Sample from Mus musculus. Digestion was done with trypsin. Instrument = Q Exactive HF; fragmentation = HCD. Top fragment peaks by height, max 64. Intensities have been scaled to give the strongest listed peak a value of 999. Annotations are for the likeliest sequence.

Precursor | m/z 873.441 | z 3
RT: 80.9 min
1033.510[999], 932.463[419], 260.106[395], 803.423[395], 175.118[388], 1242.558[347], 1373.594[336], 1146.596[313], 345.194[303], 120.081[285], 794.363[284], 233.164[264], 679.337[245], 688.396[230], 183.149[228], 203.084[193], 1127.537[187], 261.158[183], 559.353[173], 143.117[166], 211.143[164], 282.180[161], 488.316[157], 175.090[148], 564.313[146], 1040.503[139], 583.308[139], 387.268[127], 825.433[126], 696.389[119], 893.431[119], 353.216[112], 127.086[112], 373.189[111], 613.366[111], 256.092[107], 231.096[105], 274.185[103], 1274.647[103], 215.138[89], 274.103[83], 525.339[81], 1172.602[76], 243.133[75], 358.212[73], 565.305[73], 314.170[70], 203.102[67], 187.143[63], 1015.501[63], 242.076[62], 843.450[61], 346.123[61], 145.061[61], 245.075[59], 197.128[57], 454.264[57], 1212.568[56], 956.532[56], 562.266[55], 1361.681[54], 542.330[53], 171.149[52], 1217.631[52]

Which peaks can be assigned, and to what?
120.08 (imm(F)); 145.06 (int(SG)); 175.12 (y(1)); 183.15 (int(PI-CO)); 187.14 (int(IT-CO)); 197.13 (int(IT-H2O)); 203.10 (int(TE-CO)); 211.14 (int(PI)); 215.14 (int(IT)); 231.10 (int(TE)); 233.16 (a(2)); 243.13 (int(EL)); 245.08 (int(ED)); 261.16 (b(2)); 274.19 (y(2)); 282.18 (int(PIA)); 346.12 (int(TED)); 353.22 (int(PIAA)); 358.21 (b(3)); 387.27 (y(3)); 454.26 (int(PIAAT)); 488.32 (y(4)); 542.33 (b(5)); 559.35 (y(5)); 583.31 (int(PIAATE)); 613.37 (b(6)); 688.40 (y(6)); 803.42 (y(7)); 843.45 (b(8)); 932.46 (y(8)); 956.53 (b(9)); 1015.50 (y(9)-H2O); 1033.51 (y(9)); 1146.60 (y(10)); 1217.63 (y(11)); 1274.65 (y(12)); 1361.68 (y(13))

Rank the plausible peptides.
LFPIAATELEGDSGAITEDEATLVR
How sure: 0.99
Alternative assignments: n/a

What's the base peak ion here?
That's y(9) at m/z 1033.510, in other words the last 9 residues (TEDEATLVR), charge 1+.